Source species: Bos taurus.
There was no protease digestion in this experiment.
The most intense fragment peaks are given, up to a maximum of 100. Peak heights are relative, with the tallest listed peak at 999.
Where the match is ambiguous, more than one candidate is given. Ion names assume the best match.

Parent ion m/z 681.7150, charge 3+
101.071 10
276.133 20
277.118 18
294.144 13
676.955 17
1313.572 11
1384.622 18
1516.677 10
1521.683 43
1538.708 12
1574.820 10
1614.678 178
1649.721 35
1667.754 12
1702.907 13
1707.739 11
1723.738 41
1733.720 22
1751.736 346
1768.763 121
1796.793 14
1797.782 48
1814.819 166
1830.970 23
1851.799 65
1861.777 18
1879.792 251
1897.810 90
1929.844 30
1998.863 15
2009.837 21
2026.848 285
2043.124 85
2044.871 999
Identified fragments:
ion	m/z
imm Q	101.071
y14	1574.820
y15	1702.907
y16	1830.970
precursor	2043.124
Candidate: VIQKAAIQALRKMELSDE (toss-up, 60%)
Measured neutral mass: 2042.123 Da